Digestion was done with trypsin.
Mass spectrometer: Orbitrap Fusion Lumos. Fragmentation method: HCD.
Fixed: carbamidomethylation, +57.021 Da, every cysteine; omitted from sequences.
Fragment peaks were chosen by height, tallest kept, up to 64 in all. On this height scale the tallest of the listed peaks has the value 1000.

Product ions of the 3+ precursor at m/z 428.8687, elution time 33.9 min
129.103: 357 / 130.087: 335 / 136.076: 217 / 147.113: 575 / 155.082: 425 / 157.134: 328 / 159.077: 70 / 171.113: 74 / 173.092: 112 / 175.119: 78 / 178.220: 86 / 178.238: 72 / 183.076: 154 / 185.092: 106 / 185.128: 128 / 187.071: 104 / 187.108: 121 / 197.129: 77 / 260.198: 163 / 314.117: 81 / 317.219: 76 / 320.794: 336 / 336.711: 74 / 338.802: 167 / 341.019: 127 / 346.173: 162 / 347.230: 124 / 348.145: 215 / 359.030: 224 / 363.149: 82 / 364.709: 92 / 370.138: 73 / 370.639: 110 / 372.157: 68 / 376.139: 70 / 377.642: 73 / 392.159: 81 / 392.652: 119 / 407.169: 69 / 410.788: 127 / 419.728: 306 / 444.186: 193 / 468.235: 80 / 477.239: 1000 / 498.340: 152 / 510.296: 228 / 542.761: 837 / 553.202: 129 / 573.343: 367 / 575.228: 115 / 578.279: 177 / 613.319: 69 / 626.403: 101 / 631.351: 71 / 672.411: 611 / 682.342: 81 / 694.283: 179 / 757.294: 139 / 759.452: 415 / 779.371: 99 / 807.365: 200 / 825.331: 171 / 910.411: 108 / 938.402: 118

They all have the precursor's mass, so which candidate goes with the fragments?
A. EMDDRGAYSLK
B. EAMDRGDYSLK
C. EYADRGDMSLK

EAMDRGDYSLK (B).

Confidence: very high, 99%
Peak labels: y1 (147.113), y2 (260.198), y3 (347.230), y4 (510.296), y6 (682.342), y7^2 (419.728), y8^2 (477.239), y9^2 (542.761), y10^2 (578.279), y1-H2O (129.103), y1-NH3 (130.087), y8-H2O^2 (468.235), b2-H2O (183.076), b3-H2O (314.117), b7-H2O (757.294), a2 (173.092), int. DRGD (444.186), immonium Y (136.076)